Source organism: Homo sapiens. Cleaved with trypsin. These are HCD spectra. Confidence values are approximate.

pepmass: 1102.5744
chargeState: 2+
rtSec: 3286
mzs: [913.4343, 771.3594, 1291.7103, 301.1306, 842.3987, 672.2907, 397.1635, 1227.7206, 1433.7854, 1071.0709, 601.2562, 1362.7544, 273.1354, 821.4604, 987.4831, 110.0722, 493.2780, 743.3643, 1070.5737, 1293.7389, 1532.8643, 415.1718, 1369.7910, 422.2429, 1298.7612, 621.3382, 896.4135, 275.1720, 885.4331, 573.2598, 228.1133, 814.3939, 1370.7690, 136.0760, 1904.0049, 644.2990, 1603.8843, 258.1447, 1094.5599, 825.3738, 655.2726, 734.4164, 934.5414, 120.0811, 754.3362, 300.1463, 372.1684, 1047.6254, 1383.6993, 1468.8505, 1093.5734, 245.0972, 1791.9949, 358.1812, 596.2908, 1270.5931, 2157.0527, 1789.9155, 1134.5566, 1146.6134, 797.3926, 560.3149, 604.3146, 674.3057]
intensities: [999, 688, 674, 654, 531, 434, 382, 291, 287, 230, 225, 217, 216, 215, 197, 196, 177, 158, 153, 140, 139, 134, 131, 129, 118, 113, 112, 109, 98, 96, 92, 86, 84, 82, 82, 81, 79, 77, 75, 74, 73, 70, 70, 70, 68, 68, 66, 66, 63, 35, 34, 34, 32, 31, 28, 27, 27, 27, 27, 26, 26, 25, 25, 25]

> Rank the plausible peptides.
HYNWAVAAPM(ox)ILSLQAFQK (confident, 99%)

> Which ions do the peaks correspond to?
| m/z | ion |
|---|---|
| 110.0722 | Imm-H |
| 120.0811 | Imm-F |
| 136.0760 | Imm-Y |
| 245.0972 | PM(ox) internal |
| 258.1447 | y2-NH3 |
| 273.1354 | a2 |
| 275.1720 | y2 |
| 301.1306 | b2 |
| 358.1812 | PM(ox)I internal |
| 372.1684 | NWA internal |
| 397.1635 | b3-H2O |
| 415.1718 | b3 |
| 422.2429 | y3 |
| 493.2780 | y4 |
| 573.2598 | a4 |
| 601.2562 | b4 |
| 604.3146 | y5-NH3 |
| 621.3382 | y5 |
| 644.2990 | a5 |
| 655.2726 | b5-NH3 |
| 672.2907 | b5 |
| 734.4164 | y6 |
| 743.3643 | a6 |
| 754.3362 | b6-NH3 |
| 771.3594 | b6 |
| 821.4604 | y7 |
| 825.3738 | b7-NH3 |
| 842.3987 | b7 |
| 885.4331 | a8 |
| 896.4135 | b8-NH3 |
| 913.4343 | b8 |
| 934.5414 | y8 |
| 1047.6254 | y9 |
| 1070.5737 | precursor-CH4SO++ |
| 1071.0709 | precursor-CH4SO++ 13C |
| 1093.5734 | precursor-H2O++ |
| 1227.7206 | y11-CH4SO |
| 1270.5931 | b11 |
| 1291.7103 | y11 |
| 1362.7544 | y12 |
| 1369.7910 | y13-CH4SO |
| 1383.6993 | b12 |
| 1433.7854 | y13 |
| 1468.8505 | y14-CH4SO |
| 1532.8643 | y14 |
| 1603.8843 | y15 |
| 1904.0049 | y17 |

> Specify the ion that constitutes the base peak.
m/z 913.4343 is labelled b8, which refers to the first 8 residues (HYNWAVAA), charge 1+.